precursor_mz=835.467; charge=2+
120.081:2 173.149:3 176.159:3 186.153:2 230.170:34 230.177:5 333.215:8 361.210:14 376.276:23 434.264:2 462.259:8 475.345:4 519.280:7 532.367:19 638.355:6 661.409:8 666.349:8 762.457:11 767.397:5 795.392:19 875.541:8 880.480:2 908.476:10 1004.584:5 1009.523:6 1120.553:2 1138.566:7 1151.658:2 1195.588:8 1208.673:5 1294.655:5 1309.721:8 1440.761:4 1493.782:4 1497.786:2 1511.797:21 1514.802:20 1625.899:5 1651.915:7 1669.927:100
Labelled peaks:
m/z 376.276: y1
m/z 475.345: y2
m/z 532.367: y3
m/z 661.409: y4
m/z 762.457: y5
m/z 875.541: y6
m/z 1004.584: y7
m/z 1151.658: y8
m/z 1208.673: y9
m/z 1309.721: y10
m/z 361.210: b1
m/z 462.259: b2
m/z 519.280: b3
m/z 666.349: b4
m/z 795.392: b5
m/z 908.476: b6
m/z 1009.523: b7
m/z 1138.566: b8
m/z 1195.588: b9
m/z 1294.655: b10
m/z 1120.553: b8-H2O
m/z 333.215: a1
m/z 434.264: a2
m/z 638.355: a4
m/z 767.397: a5
m/z 880.480: a6
m/z 1669.927: parent
m/z 120.081: imm F
m/z 230.170: cleaved tag
Rank 1: (+229.16)-MTGFELTEGVK(+229.16), probability 0.99
PTMs: a TMT 6/10/11-plex tag on the N-terminus and a TMT 6/10/11-plex tag on K11
Molecular formula: C69[13C]8H126N14[15N]2O22S
Calculated mass: 1668.9162 Da
Share of listed intensity explained: 82%
Bond coverage: 10 of 10
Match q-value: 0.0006
From protein: Desmoglein-1 (DSG1, Q02413)
Species: Homo sapiens
Observed mass: 1668.919 Da
Stretches of unproven order: none

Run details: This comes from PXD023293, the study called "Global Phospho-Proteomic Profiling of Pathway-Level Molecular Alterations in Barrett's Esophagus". The material is from Homo sapiens. Recorded for this sample: material: esophageal biopsy; multiplexed: Barrett's esophagus, paired adjacent normal and non-Barrett's control biopsies. Proteolysis: trypsin. The measurements were made on Q Exactive HF-X. Processing: isotope clusters collapsed and converted to charge 1; other peaks left as measured.